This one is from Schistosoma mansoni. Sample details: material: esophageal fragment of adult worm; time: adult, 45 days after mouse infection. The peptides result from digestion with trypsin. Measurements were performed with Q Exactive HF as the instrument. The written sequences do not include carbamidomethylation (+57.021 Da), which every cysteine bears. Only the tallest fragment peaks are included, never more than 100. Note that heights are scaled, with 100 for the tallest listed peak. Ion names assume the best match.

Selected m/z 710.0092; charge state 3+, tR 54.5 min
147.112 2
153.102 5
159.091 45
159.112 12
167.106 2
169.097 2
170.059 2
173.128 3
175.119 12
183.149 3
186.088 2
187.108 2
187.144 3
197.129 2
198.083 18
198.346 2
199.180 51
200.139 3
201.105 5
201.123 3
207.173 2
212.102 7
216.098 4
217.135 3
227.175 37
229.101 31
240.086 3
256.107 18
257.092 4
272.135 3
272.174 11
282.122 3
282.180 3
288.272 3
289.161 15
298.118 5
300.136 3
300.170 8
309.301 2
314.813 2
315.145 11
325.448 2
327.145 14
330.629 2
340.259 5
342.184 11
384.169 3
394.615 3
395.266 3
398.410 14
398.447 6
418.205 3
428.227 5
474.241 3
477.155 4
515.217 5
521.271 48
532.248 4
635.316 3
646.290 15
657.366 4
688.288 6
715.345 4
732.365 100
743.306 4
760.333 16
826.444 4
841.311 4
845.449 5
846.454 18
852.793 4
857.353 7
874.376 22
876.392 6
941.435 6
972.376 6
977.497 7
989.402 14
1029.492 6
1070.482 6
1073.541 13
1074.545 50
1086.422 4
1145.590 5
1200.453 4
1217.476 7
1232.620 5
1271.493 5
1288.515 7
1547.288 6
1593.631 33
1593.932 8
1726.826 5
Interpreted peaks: y_1 at 175.119; y_2 at 289.161; y_3 at 418.205; y_4 at 532.248; y_5 at 646.290; y_6 at 760.333; y_7 at 874.376; y_8 at 989.402; y_10 at 1217.476; y_11 at 1288.515; b_2 at 227.175; b_3 at 340.259; y_2-NH3 at 272.135; y_4-NH3 at 515.217; y_6-NH3 at 743.306; y_7-NH3 at 857.353; y_8-NH3 at 972.376; y_9-NH3 at 1086.422; y_10-NH3 at 1200.453; y_11-NH3 at 1271.493; a_2 at 199.180; internal-IWQ at 428.227; imm(W) at 159.091
Best candidate: LIIWQSVANNDNNNNENR, 0.99
Elemental formula: C88H138N30O32
Calculated monoisotopic mass: 2127.0093 Da
Precursor error: -1.7 ppm
Matched intensity: 32%
Bonds covered: 12 of 17
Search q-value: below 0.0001
Observed mass: 2127.006 Da
Residues the ladder does not order: W4-V7